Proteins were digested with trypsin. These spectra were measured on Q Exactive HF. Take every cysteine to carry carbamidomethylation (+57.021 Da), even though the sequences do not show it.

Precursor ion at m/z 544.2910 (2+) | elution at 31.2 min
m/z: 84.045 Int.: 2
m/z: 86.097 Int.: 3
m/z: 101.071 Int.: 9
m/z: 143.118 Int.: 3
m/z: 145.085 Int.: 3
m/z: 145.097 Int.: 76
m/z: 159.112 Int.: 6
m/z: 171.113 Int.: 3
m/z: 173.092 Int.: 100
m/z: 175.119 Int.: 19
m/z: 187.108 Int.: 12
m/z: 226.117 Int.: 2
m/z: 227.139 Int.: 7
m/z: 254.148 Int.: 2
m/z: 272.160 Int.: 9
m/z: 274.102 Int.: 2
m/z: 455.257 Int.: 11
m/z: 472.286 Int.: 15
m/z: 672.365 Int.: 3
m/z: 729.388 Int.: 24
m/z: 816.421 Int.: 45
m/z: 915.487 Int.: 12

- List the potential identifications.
  TAVSGEAPSIR (high)

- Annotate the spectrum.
  175.119: y1
472.286: y4
672.365: y6
729.388: y7
816.421: y8
915.487: y9
173.092: b2
272.160: b3
455.257: y4-NH3
254.148: b3-H2O
145.097: a2
143.118: internal AV-CO
159.112: internal VS-CO
171.113: internal AV
187.108: internal VS
274.102: internal SGE
84.045: Imm-E-H2O
86.097: Imm-L/I

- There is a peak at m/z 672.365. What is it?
  mz=672.365; ion=y6; description=the last 6 residues (EAPSIR), charge 1+

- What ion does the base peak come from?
  The ion observed at m/z 173.092 is b2. It represents the first 2 residues (TA), charge 1+.